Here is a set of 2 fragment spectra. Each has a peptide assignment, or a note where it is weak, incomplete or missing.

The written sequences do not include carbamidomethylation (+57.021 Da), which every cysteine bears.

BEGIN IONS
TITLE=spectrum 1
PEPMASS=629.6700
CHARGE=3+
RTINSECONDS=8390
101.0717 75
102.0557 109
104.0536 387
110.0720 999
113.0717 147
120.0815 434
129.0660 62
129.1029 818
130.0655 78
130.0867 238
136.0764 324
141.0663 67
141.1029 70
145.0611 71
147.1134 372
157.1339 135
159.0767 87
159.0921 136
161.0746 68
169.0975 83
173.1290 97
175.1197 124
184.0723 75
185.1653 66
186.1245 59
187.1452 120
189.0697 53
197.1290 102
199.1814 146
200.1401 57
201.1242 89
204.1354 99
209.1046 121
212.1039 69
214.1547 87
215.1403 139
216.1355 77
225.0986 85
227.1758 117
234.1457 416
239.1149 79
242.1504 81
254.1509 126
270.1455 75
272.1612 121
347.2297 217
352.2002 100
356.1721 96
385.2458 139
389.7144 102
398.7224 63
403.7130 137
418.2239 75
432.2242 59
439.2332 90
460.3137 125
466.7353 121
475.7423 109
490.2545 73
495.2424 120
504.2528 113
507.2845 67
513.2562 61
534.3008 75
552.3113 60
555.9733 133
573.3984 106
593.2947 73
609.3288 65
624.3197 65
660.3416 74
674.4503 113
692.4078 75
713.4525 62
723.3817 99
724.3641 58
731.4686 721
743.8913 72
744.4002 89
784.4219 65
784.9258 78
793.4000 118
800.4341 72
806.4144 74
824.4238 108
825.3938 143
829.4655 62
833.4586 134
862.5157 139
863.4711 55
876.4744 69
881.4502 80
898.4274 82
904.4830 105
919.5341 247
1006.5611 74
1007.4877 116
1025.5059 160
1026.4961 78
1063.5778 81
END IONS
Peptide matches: {"LTHSLGGGTGSGMGTLLLSK": 0.50, "LTHSLGGGTGSGMGTLLISK": 0.50}
Measured neutral mass: 1885.988 Da
Fragment annotation, assuming the first:
147.1134: y1 +K
234.1457: y2 +S
347.2297: y3 +L
460.3137: y4 +L
573.3984: y5 +L
674.4503: y6 +T
731.4686: y7 +G
862.5157: y8 +M
919.5341: y9 +G
1006.5611: y10 +S
1063.5778: y11 +G
215.1403: b2 +LT
352.2002: b3 +H
439.2332: b4 +S
552.3113: b5 +L
609.3288: b6 +G
723.3817: b8 +GG
824.4238: b9 +T
881.4502: b10 +G
1025.5059: b12 +SG
513.2562: b12 2+
129.1029: y1-H2O
130.0867: y1-NH3
216.1355: y2-H2O
713.4525: y7-H2O
197.1290: b2-H2O
534.3008: b5-H2O
806.4144: b9-H2O
403.7130: b9-H2O 2+
432.2242: b10-H2O 2+
475.7423: b11-H2O 2+
1007.4877: b12-H2O
504.2528: b12-H2O 2+
187.1452: a2
141.0663: int. GT-H2O
145.0611: int. GS
159.0767: int. GT
161.0746: int. GM-CO
173.1290: int. SL-CO
189.0697: int. GM
199.1814: int. LL-CO
201.1242: int. SL
225.0986: int. HS
227.1758: int. LL
239.1149: int. TH
254.1509: int. GTL-H2O
272.1612: int. GTL
385.2458: int. GTLL
104.0536: immonium M
110.0720: immonium H

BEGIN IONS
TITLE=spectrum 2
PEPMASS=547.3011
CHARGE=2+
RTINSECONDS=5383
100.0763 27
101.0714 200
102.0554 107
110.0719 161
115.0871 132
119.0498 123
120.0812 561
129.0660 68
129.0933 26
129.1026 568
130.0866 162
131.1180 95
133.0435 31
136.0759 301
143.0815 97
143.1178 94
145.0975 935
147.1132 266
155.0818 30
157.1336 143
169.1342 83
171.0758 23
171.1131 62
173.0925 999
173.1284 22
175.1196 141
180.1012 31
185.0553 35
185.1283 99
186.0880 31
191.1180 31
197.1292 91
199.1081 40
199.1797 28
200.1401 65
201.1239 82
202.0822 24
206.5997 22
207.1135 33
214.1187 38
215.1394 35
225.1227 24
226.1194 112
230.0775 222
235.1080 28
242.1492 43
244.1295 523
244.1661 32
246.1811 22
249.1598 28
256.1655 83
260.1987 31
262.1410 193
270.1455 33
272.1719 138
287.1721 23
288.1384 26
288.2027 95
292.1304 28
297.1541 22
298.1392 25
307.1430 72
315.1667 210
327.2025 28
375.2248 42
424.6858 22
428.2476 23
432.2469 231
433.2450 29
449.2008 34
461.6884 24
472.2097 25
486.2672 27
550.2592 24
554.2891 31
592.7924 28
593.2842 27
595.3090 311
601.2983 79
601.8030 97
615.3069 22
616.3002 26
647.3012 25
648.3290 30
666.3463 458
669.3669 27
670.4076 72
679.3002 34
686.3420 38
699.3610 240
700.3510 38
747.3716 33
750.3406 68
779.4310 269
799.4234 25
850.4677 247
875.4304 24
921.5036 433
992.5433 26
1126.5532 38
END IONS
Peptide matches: {"TAAAIAYGLDK": 0.50, "TAAALAYGLDK": 0.50}
Measured neutral mass: 1092.588 Da
Fragment annotation, assuming the first:
147.1132: y1 +K
262.1410: y2 +D
375.2248: y3 +L
432.2469: y4 +G
595.3090: y5 +Y
666.3463: y6 +A
779.4310: y7 +I
850.4677: y8 +A
921.5036: y9 +A
992.5433: y10 +A
173.0925: b2 +TA
244.1295: b3 +A
315.1667: b4 +A
428.2476: b5 +I
129.1026: y1-H2O
130.0866: y1-NH3
155.0818: b2-H2O
226.1194: b3-H2O
297.1541: b4-H2O
145.0975: a2
287.1721: a4
115.0871: int. AA-CO
143.0815: int. AA
143.1178: int. GL-CO
157.1336: int. AI-CO
171.1131: int. GL
185.1283: int. AI
207.1135: int. AY-CO
214.1187: int. AAA
235.1080: int. AY
256.1655: int. AAI
292.1304: int. AYG
327.2025: int. AAAI
449.2008: int. YGLD
136.0759: immonium Y

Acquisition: The specimen is from Homo sapiens. Frag. method: HCD.